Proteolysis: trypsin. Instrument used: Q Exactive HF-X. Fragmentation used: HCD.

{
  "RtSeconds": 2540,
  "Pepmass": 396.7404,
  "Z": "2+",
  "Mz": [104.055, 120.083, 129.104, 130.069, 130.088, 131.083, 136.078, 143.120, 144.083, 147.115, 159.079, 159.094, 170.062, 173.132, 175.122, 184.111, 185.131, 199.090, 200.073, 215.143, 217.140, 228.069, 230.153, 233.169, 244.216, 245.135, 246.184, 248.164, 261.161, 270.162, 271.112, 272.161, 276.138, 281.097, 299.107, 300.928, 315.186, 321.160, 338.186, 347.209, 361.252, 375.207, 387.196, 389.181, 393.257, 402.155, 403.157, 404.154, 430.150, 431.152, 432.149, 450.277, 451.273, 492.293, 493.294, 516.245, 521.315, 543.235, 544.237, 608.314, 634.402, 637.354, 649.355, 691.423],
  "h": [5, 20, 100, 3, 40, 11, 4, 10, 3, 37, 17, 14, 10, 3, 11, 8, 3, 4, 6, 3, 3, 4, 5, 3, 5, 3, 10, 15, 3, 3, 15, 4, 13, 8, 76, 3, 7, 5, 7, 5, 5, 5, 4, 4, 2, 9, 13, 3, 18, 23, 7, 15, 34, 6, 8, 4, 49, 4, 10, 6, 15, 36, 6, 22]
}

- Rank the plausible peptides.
  TGIAGFVK
Match probability: 99%

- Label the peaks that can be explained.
  120.083 (F immonium); 129.104 (y1-18); 130.088 (y1-17); 131.083 (a2); 147.115 (y1); 159.079 (b2); 246.184 (y2); 261.161 (y5^2); 272.161 (b3); 276.138 (AGF internal); 375.207 (AGFV internal); 393.257 (y3); 450.277 (y4); 521.315 (y5); 634.402 (y6); 691.423 (y7)